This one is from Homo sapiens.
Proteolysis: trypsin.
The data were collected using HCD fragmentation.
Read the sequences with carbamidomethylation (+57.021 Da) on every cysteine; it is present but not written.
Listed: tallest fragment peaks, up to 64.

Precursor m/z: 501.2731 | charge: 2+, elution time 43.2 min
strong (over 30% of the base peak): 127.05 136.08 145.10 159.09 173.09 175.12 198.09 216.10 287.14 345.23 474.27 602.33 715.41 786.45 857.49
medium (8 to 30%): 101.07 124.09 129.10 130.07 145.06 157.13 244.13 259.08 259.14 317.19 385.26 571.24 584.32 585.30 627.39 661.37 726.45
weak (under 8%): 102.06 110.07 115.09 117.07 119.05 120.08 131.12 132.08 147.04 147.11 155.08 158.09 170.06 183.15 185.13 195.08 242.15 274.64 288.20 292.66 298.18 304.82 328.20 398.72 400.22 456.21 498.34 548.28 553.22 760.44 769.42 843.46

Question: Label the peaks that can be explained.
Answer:
* 101.07 = immonium Q
* 102.06 = immonium E
* 117.07 = a1
* 145.06 = b1
* 157.13 = int. AL-CO
* 158.09 = y1-NH3
* 175.12 = y1
* 185.13 = int. AL
* 198.09 = b2-H2O
* 216.10 = b2
* 242.15 = int. LQ
* 259.14 = a3
* 287.14 = b3
* 288.20 = y2
* 292.66 = y5-H2O^2+
* 328.20 = y3-NH3
* 345.23 = y3
* 400.22 = b4
* 474.27 = y4
* 584.32 = y5-H2O
* 585.30 = y5-NH3
* 602.33 = y5
* 715.41 = y6
* 769.42 = y7-NH3
* 786.45 = y7
* 857.49 = y8

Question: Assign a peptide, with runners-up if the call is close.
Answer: (carb)-TAALQEGLR - very high